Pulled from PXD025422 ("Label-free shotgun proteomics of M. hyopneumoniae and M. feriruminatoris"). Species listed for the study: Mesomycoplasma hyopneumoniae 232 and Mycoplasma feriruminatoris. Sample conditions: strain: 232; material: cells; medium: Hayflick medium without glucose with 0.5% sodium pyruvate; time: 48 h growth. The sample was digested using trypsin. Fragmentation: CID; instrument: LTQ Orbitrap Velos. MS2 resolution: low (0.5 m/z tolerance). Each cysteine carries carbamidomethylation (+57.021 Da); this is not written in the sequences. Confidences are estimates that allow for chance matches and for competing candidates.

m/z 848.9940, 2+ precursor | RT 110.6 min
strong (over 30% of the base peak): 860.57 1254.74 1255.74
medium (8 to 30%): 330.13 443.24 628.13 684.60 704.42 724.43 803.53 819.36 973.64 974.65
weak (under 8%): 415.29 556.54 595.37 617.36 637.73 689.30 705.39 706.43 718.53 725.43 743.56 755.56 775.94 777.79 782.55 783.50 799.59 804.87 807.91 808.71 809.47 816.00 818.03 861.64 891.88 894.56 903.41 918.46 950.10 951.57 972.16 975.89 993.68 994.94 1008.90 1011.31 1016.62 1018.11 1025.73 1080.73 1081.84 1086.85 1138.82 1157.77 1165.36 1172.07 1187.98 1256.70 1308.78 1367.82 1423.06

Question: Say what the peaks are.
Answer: 617.36 is y5 | 704.42 is y6 | 803.53 is y7 | 860.57 is y8 | 973.64 is y9 | 1157.77 is y11 | 1254.74 is y12 | 628.13 is y12^2 | 1367.82 is y13 | 684.60 is y13^2 | 330.13 is b3 | 443.24 is b4 | 724.43 is b7 | 894.56 is b9 | 993.68 is b10 | 1080.73 is b11 | 1308.78 is b13 | 706.43 is b7-H2O | 415.29 is a4 | 705.39 is y6 iso1 | 725.43 is b7 iso1 | 861.64 is y8 iso1 | 974.65 is y9 iso1 | 1255.74 is y12 iso1

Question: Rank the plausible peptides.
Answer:
- SLEIPAILGVSDILEK - very high

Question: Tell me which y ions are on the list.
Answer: y5, y6, y7, y8, y9, y11, y12 and y13.